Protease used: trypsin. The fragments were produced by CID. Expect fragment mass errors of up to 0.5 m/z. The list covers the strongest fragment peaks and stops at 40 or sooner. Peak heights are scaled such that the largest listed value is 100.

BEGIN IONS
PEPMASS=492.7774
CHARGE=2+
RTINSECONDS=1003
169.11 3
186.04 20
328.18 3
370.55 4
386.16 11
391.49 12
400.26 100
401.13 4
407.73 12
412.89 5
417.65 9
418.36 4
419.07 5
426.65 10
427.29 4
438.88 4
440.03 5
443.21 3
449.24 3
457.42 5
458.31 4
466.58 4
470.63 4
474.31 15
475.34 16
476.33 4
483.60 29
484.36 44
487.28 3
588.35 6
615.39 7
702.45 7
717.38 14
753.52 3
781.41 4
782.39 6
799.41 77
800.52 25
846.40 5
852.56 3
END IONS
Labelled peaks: 457.42 y4+, 615.39 y6+, 702.45 y7+, 799.41 y8+, 400.26 y8++, 186.04 b2+, 427.29 b5+, 753.52 b8+, 852.56 b9+, 781.41 y8-H2O+, 782.39 y8-NH3+, 391.49 y8-H2O++, 169.11 b2-NH3+, 483.60 precursor-H2O++, 800.52 y8+ isotope
Possible peptides: {"GKPSGTPKVN": "very high"}
Error: +0.3 ppm | Observed mass: 983.540 Da | Specificity: one end was not made by the enzyme